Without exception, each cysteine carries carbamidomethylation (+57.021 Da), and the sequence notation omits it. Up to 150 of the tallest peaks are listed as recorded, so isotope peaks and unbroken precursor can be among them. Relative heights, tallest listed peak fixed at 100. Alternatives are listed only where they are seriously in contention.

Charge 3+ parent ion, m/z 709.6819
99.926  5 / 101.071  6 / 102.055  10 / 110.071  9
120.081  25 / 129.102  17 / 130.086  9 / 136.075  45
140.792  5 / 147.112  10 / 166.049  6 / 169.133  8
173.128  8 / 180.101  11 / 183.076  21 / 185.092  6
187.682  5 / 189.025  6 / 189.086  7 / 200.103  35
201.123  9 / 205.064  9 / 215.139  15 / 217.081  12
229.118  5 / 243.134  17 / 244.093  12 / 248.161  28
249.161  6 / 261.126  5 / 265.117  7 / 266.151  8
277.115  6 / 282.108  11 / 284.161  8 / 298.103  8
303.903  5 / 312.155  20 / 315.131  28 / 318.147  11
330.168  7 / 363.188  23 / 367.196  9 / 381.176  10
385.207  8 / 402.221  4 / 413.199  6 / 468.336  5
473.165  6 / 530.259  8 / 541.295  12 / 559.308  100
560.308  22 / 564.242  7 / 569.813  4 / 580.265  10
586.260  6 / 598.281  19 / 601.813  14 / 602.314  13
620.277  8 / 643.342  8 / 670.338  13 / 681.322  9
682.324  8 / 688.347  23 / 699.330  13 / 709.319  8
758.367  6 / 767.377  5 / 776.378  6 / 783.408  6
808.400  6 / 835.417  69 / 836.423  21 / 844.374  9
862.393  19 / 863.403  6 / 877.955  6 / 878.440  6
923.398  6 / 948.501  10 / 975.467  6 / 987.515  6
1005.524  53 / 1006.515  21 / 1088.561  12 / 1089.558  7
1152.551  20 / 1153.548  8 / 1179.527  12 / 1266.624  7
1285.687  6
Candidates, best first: {"AQDPSVTYLM[Oxidation]GLFEPVDTK": "very high, 99%"}
Mods: oxidation on M10
Theoretical neutral mass: 2126.0242 Da
Share of listed intensity explained: 73%
Cleavages seen: 14 of 18
Residues the ladder does not order: A1-Q2, P4-V6, P15-V16
Annotation: immonium Q at 101.07; immonium E at 102.06; immonium F at 120.08; y1-H2O at 129.10; y1-NH3 at 130.09; immonium Y at 136.08; y1 at 147.11; int VT-CO at 173.13; b2-NH3 at 183.08; int PS at 185.09; int DT-CO at 189.09; b2 at 200.10; int VT at 201.12; int M[Oxidation]G at 205.06; int DT at 217.08; int QD at 244.09; y2 at 248.16; int LM[Oxidation] at 261.13; int TY at 265.12; int PSV-H2O at 266.15; int FE at 277.12; int PSV at 284.16; b3-NH3 at 298.10; int PVD at 312.16; b3 at 315.13; int LM[Oxidation]G at 318.15; y3 at 363.19; int PSVT at 385.21; int PVDT at 413.20; y5-H2O at 541.30; y5 at 559.31; y5 13C at 560.31; b6 at 598.28; y6-H2O at 670.34; b7-H2O at 681.32; b7-H2O 13C at 682.32; y6 at 688.35; b7 at 699.33; y7 at 835.42; y7 13C at 836.42; b8-H2O at 844.37; b8 at 862.39; b8 13C at 863.40; y8 at 948.50; y9-H2O at 987.52; y9 at 1005.52; y10-CH4SO at 1088.56; y10-CH4SO 13C at 1089.56; y10 at 1152.55; y10 13C at 1153.55; b11 at 1179.53

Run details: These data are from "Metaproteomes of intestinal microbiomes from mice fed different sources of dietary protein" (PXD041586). Sample conditions: strain: C57BL/6J; material: feces; treatment: 20% casein protein diet. Proteins were proteolysed with trypsin. Acquisition details: instrument Q Exactive HF, fragmentation HCD.